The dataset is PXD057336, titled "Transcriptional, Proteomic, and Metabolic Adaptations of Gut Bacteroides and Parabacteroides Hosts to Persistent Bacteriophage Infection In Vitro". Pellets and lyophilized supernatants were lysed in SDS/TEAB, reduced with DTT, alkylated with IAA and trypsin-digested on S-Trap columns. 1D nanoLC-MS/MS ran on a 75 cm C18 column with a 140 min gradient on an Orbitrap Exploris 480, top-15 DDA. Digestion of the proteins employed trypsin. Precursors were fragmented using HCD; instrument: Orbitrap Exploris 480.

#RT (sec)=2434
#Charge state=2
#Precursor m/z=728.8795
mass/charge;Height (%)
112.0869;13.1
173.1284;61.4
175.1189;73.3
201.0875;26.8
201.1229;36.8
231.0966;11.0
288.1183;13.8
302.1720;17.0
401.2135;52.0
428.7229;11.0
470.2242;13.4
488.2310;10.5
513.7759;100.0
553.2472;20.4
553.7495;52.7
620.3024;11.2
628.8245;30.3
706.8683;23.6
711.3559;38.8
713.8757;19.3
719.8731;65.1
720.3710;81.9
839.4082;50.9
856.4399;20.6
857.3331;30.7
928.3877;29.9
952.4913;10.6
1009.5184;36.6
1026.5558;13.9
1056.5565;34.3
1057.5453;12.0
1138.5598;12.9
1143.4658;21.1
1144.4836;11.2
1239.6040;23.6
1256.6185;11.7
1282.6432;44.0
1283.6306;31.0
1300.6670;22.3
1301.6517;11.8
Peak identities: y10(2+) 513.7759; p-NH3(2+) 720.3710; y1 175.1189; p-H2O(2+) 719.8731; a2 173.1284; y3 401.2135; y8-NH3 839.4082; b13 1282.6432; b8-H2O 711.3559; b2 201.1229; y10-NH3 1009.5184; b11 1056.5565; y12(2+) 628.8245; y12-NH3 1239.6040; y8 856.4399; b3 302.1720; y10 1026.5558; int. TEG 288.1183; b5-H2O 470.2242; immonium R-NH3 112.0869; y11-NH3 1138.5598; y12 1256.6185; y12-NH3(2+) 620.3024; y8(2+) 428.7229; int. TE 231.0966; y9-NH3 952.4913; b5 488.2310
Top candidate: SITEGLGAGNRPER (very high)
PTMs: none
Formula: C59H101N21O22
Calculated monoisotopic mass: 1455.7430 Da
Error: +1.0 ppm
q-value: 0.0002
Organism: Bacteroides intestinalis
Measured neutral mass: 1455.744 Da
Stretches of unproven order: S1-I2, G7-R11, P12-E13